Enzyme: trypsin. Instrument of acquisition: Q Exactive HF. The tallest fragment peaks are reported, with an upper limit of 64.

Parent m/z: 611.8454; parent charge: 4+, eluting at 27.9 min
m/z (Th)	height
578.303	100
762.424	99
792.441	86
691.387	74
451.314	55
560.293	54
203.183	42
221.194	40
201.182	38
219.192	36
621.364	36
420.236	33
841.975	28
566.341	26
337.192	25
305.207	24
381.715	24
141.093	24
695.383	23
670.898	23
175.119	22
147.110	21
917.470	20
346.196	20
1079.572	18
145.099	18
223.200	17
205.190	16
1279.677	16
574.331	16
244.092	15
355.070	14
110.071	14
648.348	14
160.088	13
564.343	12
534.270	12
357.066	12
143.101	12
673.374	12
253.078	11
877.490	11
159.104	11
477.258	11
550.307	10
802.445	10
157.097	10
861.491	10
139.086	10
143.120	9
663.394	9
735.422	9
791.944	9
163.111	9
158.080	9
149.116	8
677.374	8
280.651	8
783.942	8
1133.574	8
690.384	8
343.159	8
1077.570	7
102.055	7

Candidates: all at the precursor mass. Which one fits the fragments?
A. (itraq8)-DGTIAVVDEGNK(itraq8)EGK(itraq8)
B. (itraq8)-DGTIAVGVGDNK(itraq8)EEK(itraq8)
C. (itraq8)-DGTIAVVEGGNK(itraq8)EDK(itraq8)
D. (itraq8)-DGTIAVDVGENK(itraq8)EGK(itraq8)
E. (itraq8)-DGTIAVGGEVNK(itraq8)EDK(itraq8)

E, that is, (itraq8)-DGTIAVGGEVNK(itraq8)EDK(itraq8).

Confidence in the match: 99%
Peak labels:
y1 451.314
y2 566.341
y3 695.383
y4++ 564.343
y5++ 621.364
y6++ 670.898
y7++ 735.422
y9++ 792.441
y10++ 841.975
y11++ 877.490
b1 420.236
b2 477.258
b3 578.303
b4 691.387
b5 762.424
b6 861.491
y3-H2O 677.374
b3-H2O 560.293
b4-H2O 673.374
a3 550.307
a4 663.394
int(VG) 157.097
int(GGE) 244.092
int(EVN) 343.159
imm(E) 102.055